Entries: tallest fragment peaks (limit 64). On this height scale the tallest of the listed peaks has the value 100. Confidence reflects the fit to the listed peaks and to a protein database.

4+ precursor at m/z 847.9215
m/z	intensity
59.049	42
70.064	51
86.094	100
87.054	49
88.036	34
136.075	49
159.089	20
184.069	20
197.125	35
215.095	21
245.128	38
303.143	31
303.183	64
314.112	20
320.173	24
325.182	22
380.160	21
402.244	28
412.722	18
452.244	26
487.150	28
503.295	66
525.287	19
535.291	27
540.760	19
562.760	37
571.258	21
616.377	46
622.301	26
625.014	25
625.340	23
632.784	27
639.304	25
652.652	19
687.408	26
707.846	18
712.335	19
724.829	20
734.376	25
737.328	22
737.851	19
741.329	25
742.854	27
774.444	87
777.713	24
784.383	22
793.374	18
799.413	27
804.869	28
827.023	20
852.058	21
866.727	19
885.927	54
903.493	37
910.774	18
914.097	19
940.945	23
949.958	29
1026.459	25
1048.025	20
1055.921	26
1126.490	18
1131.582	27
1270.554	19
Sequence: YRPSSSFNSPFLTTNAGAPVYNNESALTVGAR
Certainty: 90%
PTMs: none
Explained intensity: 52%
Bond coverage: 15 of 31
Protein match: Catalase (A0A6G8IRL7)
Neutral mass: 3387.657 Da
Order not fixed by the main ion series: Y1-R2, P3-S9, P10-T13, N15-A16, G17-A18, P19-V20, G30-R32
Interpreted peaks: Imm-P at 70.064, Imm-L/I at 86.094, Imm-N at 87.054, Imm-Y at 136.075, int. PF at 245.128, b(2)-NH3 at 303.143, y(3) at 303.183, b(2) at 320.173, y(4) at 402.244, y(9)(2+) at 452.244, y(5) at 503.295, y(6) at 616.377, y(12)-NH3(2+) at 639.304, y(7) at 687.408, b(13)(2+) at 742.854, y(8) at 774.444, b(14)-H2O(2+) at 784.383, b(14)(2+) at 793.374, b(16)(2+) at 885.927, y(9) at 903.493, b(18)-H2O(2+) at 940.945, b(18)(2+) at 949.958, b(9) at 1026.459, b(20)(2+) at 1048.025, y(11) at 1131.582

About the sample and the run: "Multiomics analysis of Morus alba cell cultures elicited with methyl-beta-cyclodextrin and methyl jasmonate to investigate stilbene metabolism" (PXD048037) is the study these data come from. The sample was taken from Morus alba. The proteins had been digested by trypsin. Peptides were fragmented with CID and the spectra were recorded on 6550 iFunnel Q-TOF LC/MS.